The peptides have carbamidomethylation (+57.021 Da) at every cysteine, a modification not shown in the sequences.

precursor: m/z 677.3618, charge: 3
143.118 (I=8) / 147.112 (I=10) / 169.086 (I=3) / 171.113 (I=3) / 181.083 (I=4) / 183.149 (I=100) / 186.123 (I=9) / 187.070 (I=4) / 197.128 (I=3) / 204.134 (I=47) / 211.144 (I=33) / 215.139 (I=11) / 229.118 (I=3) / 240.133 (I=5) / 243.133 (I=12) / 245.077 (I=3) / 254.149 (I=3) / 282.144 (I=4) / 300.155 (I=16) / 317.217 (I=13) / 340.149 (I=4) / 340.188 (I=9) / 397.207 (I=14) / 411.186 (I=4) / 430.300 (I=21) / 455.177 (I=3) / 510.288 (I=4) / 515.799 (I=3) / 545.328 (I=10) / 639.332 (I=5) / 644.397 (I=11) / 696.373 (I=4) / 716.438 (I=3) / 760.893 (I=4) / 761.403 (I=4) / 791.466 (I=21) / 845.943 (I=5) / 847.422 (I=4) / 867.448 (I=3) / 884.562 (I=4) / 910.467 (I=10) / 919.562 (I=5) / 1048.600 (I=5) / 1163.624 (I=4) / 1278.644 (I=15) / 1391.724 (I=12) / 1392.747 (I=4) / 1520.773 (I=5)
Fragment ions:
- y1 +K, 147.112
- y2 +G, 204.134
- y3 +L, 317.217
- y4 +L, 430.300
- y5 +D, 545.328
- y6 +V, 644.397
- y7 +F, 791.466
- y8 +K, 919.562
- y9 +E, 1048.600
- y10 +D, 1163.624
- y11 +D, 1278.644
- y12 +L, 1391.724
- y12^2, 696.373
- y13 +E, 1520.773
- y13^2, 760.893
- y15^2 +GI, 845.943
- y16^2 +E, 910.467
- b2 +PI, 211.144
- b3 +E, 340.188
- b4 +G, 397.207
- b5 +I, 510.288
- b6 +E, 639.332
- b8 +LD, 867.448
- y2-H2O, 186.123
- y9-H2O^2, 515.799
- a2, 183.149
- int GI-CO, 143.118
- int GI, 171.113
- int EG, 187.070
- int IE-CO, 215.139
- int LD, 229.118
- int IE, 243.133
- int DE, 245.077
- int IEG-H2O, 282.144
- int IEG, 300.155
ID: PIEGIELDDEKFVDLLGK
Assignment confidence: 99%
Modifications: none
Bond coverage: 16 of 17
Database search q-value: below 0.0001
Taxon: Chlamydomonas reinhardtii
Neutral mass: 2029.064 Da

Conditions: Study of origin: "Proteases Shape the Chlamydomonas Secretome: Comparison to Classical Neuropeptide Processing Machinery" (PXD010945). Sampled organism(s): Chlamydomonas reinhardtii. Recorded for this sample: material: soluble secretome of mating gametes; extract: SDS-PAGE gel slice, tryptic digest. The digestion used trypsin. Spectra were acquired on Orbitrap Fusion.